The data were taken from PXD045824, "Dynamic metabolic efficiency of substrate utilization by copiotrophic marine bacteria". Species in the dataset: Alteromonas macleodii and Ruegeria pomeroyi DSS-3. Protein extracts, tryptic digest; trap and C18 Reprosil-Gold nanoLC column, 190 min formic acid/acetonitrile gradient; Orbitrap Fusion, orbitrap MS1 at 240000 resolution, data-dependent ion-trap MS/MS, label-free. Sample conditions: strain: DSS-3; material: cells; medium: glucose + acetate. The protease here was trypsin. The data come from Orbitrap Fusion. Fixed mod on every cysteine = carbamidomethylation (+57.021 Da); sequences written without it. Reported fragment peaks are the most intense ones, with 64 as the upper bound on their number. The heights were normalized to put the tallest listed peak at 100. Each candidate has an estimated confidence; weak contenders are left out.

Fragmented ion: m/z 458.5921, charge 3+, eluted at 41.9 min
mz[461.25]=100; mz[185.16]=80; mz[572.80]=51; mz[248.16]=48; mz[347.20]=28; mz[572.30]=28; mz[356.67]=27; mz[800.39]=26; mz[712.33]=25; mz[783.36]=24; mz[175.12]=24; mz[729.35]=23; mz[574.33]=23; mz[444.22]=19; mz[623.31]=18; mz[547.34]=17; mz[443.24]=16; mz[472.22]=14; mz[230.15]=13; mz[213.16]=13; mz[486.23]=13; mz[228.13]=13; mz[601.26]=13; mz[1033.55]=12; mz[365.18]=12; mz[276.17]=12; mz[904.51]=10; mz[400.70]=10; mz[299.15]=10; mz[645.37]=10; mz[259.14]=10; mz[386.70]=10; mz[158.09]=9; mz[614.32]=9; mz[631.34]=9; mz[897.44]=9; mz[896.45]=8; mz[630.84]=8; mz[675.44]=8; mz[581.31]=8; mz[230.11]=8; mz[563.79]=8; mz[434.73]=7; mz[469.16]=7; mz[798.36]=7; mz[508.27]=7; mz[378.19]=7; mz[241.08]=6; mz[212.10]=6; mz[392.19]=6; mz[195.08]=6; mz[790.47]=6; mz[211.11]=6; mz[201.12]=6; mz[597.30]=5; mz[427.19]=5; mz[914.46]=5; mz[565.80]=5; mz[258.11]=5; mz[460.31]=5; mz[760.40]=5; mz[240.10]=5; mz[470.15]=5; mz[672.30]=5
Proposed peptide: LVQENDKSLVTK [99%]
Mods: none
Theoretical neutral mass: 1372.7562 Da
Matched intensity: 35%
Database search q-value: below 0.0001
Protein's organism: Ruegeria pomeroyi
Annotation: 185.16 a2, 572.80 y10-NH3++, 248.16 y2, 572.30 y10-H2O++, 547.34 y5, 230.15 y2-H2O, 213.16 b2, 1033.55 y9, 904.51 y8, 631.34 y11++ isotope, 896.45 b8-H2O, 630.84 y11++, 675.44 y6, 581.31 y10++, 508.27 y9-H2O++, 790.47 y7, 914.46 b8, 460.31 y4
Probable co-eluting peptide: KDRVDDALNATR [z=3] - 175.12 y1, 276.17 y2, 461.25 y4, 574.33 y5, 614.32 b5, 645.37 y6, 729.35 b6, 760.40 y7, 800.39 b7